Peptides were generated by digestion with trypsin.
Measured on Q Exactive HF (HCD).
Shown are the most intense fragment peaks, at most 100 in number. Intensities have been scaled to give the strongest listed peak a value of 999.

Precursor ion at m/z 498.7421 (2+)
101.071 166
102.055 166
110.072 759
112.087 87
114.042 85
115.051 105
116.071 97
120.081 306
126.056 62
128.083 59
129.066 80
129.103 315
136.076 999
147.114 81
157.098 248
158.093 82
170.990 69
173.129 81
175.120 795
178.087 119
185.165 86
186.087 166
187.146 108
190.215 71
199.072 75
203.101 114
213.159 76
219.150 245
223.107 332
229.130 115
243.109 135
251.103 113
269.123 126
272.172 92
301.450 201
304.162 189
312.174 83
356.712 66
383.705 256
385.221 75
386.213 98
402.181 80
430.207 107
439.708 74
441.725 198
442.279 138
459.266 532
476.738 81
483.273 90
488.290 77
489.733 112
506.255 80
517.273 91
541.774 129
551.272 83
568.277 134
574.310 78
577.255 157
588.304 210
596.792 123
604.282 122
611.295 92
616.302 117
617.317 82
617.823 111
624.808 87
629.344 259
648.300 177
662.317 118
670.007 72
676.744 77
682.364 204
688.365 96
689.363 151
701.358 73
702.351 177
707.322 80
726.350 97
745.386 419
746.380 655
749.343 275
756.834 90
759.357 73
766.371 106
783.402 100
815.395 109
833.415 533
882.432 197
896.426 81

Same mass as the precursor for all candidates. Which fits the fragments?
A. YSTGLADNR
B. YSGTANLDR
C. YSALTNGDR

Answer: B (YSGTANLDR). Matched b and y ions stand at 5 for A, 8 for B and 5 for C.

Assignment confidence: very strong, 99%
Peak labels:
immonium Y	136.076
y1	175.120
y7	746.380
y8	833.415
a2	223.107
y5	588.304
y6	689.363
b2	251.103
p-H2O++	489.733
y8-H2O	815.395
y4	517.273
immonium R-NH3	112.087
y1-NH3	158.093
b7	707.322
y3-H2O	385.221